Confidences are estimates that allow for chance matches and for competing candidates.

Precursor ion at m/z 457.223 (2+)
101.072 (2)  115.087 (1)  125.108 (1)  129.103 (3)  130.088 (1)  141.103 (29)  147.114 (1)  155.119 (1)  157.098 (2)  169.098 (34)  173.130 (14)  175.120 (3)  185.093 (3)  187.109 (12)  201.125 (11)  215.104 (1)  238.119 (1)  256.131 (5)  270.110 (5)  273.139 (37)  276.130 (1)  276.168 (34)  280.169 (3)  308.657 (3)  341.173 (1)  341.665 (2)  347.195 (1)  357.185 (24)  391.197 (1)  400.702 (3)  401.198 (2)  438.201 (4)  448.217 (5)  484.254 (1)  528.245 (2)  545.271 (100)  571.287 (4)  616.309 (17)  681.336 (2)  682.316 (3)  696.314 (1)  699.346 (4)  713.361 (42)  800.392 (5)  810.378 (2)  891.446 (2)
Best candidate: DVQSHEAK - 0.90
Modifications: none | Chemical formula: C37H60N12O15 | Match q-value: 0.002 | Observed mass: 912.431 Da | Termini: one end was not made by the enzyme
Fragment matches:
101.072,imm(Q)
129.103,y1-H2O+
130.088,y1-NH3+
147.114,y1+
187.109,a2+
201.125,y2-NH3+
215.104,b2+
341.173,y6-H2O++
341.665,y6-NH3++
347.195,y3+
391.197,y7-NH3++
448.217,parent-H2O++
484.254,y4+
571.287,y5+
681.336,y6-H2O+
682.316,y6-NH3+
699.346,y6+

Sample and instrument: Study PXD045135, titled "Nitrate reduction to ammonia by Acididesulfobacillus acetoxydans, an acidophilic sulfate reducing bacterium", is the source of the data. Species sampled: Acididesulfobacillus acetoxydans. The sample: strain: DSM 29876; material: cells; medium: anoxic basal medium with glycerol and yeast extract; time: mid-exponential phase; treatment: nitrate as electron acceptor (20 mM nitrate). Protease for the digest: trypsin. These are HCD spectra acquired on Orbitrap Exploris 480.